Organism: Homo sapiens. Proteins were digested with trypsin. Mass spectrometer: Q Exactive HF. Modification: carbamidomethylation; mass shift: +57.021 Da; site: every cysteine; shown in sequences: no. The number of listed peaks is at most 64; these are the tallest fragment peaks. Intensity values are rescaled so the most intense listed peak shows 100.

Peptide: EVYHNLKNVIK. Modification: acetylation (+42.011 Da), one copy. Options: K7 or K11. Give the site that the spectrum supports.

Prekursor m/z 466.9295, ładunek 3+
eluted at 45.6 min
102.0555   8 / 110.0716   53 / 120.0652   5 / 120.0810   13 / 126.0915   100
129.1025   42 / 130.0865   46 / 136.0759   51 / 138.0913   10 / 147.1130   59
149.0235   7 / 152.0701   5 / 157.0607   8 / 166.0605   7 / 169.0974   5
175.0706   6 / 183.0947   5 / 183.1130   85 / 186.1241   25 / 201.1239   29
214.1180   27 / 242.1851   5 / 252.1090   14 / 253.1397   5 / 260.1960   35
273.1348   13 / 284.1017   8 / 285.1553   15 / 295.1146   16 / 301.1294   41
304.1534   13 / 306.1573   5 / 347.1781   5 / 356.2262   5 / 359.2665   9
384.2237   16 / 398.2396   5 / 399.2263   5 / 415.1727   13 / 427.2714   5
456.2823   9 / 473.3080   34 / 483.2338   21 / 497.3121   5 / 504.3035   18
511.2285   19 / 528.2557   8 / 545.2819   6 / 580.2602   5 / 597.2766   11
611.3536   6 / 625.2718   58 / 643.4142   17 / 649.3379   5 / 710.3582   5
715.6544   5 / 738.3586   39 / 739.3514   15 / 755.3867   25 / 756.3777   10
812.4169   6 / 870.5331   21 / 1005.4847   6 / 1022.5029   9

On the basis of y1 at 147.1130, y2 at 260.1960 and y4 at 473.3080, the site that fits is K7, not K11. The peptide is EVYHNLK[Acetyl]NVIK, with the modification on K7.

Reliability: 0.99
Identified fragments:
- 147.1130: y1 +K
- 260.1960: y2 +I
- 359.2665: y3 +V
- 473.3080: y4 +N
- 643.4142: y5 +K[Acetyl]
- 870.5331: y7 +NL
- 504.3035: y8++ +H
- 756.3777: b6
- 129.1025: y1-H2O
- 130.0865: y1-NH3
- 242.1851: y2-H2O
- 456.2823: y4-NH3
- 511.2285: b4-H2O
- 625.2718: b5-H2O
- 738.3586: b6-H2O
- 1022.5029: b8-H2O
- 102.0555: a1
- 201.1239: a2
- 186.1241: int NV-CO
- 214.1180: int NV
- 252.1090: int HN
- 273.1348: int YH-CO
- 285.1553: int K[Acetyl]N
- 301.1294: int YH
- 384.2237: int K[Acetyl]NV
- 398.2396: int NLK[Acetyl]
- 415.1727: int YHN
- 497.3121: int LK[Acetyl]NV
- 528.2557: int YHNL
- 110.0716: imm. H
- 126.0915: imm. K(ac)-NH3
- 136.0759: imm. Y